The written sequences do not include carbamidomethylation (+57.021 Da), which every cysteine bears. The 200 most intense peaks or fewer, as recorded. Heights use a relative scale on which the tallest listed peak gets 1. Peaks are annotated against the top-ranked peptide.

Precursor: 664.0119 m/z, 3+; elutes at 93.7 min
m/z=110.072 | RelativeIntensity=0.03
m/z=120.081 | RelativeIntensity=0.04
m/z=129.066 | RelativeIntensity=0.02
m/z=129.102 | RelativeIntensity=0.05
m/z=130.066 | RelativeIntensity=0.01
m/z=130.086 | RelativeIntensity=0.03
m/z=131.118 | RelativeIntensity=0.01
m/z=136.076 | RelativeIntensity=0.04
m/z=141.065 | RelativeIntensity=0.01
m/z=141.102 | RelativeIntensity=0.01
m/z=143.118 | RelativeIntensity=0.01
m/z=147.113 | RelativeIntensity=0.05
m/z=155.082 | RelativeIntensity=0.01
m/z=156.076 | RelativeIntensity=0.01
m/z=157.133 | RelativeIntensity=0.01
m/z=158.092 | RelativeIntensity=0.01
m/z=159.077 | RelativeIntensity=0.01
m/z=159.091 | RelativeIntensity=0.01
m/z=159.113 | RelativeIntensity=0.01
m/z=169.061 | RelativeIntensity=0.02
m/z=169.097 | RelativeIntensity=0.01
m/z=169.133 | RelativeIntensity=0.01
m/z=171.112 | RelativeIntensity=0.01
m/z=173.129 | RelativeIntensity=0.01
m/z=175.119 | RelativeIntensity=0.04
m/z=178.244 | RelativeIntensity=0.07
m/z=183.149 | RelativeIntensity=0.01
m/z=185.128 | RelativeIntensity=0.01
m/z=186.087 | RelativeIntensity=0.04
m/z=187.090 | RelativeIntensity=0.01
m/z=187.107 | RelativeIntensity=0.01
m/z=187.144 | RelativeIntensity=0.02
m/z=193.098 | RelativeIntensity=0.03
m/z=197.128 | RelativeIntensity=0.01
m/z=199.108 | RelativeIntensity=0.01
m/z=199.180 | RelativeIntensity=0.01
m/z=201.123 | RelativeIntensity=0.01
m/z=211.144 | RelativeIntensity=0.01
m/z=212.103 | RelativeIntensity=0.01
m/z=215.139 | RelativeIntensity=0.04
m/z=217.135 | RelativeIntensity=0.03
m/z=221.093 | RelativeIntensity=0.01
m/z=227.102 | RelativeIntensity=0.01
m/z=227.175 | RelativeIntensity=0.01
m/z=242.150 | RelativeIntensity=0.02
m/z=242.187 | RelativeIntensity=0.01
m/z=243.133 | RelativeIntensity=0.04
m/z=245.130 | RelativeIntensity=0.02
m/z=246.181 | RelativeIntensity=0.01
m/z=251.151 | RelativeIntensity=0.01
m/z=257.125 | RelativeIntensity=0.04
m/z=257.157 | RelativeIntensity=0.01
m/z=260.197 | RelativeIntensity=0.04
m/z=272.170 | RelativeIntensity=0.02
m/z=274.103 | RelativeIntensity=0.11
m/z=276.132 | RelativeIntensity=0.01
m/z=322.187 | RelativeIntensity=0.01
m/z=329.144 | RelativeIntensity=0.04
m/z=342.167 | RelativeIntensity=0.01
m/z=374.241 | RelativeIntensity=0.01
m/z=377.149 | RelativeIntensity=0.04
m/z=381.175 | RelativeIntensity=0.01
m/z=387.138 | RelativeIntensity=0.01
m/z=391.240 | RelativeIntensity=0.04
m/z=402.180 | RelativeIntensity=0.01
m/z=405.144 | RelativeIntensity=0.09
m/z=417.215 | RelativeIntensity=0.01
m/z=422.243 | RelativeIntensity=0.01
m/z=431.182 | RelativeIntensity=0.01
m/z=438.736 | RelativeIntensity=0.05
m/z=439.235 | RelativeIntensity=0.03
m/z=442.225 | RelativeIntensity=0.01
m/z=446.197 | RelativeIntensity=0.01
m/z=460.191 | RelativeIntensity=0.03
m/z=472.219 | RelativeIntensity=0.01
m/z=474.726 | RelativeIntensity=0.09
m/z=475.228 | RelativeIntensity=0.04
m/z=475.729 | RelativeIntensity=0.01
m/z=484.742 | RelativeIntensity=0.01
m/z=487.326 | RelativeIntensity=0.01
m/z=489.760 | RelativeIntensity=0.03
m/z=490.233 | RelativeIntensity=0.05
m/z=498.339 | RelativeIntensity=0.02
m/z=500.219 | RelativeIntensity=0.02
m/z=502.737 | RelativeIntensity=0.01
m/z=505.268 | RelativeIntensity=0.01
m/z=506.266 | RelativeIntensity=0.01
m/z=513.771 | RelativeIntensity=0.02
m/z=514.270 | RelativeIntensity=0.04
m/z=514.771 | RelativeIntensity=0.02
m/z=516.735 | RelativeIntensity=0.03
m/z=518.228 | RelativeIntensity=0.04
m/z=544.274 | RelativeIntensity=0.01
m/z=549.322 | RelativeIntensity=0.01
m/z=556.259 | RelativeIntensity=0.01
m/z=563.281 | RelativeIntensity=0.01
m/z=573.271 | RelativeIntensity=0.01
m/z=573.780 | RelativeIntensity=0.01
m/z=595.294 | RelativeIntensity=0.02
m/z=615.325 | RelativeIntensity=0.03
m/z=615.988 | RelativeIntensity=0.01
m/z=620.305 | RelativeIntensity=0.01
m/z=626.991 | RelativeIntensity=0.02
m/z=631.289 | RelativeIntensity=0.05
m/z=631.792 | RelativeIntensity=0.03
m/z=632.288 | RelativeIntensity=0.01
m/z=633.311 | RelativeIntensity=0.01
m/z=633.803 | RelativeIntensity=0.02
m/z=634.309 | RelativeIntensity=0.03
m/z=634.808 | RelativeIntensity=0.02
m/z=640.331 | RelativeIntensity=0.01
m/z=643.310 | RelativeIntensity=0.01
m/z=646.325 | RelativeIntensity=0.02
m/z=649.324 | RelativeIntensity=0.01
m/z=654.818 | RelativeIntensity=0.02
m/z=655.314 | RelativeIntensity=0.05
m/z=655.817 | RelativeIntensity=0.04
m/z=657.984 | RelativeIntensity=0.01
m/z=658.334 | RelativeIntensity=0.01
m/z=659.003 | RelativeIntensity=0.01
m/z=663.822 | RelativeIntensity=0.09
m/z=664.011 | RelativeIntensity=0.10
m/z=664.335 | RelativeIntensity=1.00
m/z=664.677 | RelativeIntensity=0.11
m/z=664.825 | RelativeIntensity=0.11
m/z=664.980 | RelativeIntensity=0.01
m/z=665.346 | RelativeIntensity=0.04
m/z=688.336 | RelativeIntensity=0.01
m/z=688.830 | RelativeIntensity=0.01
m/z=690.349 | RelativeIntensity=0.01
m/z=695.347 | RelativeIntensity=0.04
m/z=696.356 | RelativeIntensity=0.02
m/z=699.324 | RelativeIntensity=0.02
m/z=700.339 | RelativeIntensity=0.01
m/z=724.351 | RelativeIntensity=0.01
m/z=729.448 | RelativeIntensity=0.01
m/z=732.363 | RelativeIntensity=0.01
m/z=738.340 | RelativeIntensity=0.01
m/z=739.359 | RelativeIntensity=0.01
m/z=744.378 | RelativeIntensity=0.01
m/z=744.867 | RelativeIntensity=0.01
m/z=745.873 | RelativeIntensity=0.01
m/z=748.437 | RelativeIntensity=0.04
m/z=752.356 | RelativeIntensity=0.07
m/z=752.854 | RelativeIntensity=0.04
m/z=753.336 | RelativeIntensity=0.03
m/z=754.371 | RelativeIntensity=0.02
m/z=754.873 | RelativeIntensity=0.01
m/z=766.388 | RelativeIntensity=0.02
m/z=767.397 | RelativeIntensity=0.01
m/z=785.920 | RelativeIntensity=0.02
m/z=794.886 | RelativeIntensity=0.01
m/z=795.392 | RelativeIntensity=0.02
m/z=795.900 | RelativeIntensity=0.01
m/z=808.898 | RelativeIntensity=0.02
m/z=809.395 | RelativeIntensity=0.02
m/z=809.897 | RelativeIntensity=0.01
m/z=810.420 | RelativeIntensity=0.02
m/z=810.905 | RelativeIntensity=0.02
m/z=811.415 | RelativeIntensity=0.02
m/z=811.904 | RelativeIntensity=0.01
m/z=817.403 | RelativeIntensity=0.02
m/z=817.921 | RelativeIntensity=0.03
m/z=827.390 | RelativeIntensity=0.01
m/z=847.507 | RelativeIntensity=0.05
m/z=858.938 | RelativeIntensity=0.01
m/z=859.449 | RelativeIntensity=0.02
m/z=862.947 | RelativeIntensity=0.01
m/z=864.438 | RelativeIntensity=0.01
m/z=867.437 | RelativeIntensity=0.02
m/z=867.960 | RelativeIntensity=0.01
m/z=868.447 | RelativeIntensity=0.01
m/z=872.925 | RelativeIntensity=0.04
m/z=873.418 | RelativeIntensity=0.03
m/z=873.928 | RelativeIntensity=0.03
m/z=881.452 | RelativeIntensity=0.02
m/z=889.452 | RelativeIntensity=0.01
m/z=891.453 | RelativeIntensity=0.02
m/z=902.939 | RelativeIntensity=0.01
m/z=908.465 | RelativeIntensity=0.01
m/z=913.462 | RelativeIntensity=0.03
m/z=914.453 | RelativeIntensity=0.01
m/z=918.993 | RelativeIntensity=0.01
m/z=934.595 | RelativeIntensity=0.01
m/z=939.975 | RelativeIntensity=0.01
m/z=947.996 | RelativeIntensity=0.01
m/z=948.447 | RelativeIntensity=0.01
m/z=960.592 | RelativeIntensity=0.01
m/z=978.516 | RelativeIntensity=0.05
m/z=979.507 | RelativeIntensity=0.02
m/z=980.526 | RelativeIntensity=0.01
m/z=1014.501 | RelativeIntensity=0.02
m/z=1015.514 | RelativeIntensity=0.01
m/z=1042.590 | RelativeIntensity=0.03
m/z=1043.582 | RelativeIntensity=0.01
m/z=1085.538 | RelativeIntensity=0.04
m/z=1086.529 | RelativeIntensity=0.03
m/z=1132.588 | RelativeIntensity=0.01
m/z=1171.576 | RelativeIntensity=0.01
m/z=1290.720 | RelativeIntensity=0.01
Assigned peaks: 147.113 y1 +K, 246.181 y2 +V, 374.241 y3 +Q, 487.326 y4 +L, 729.448 y6 +LE, 1042.590 y9 +PTD, 754.371 y13^2, 810.905 y14^2 +L, 640.331 y17^3 +GQL, 129.066 b2 +AG, 257.125 b3 +Q, 948.447 b9, 129.102 y1-18, 130.086 y1-17, 858.938 y15-17^2, 658.334 prec-17^3, 664.011 prec^3, 754.873 y13^2 13C
Top hit: AGQLLALQDPTDLELQVK + a calcium ion in place of two protons (+37.947 Da) (site open) (0.40)

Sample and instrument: Sample organism: Moorella thermoacetica ATCC 39073. Sample details: strain: ATCC 39073. Enzymatic digestion was performed using trypsin. MS2 spectra: HCD, acquired on Orbitrap Fusion Lumos.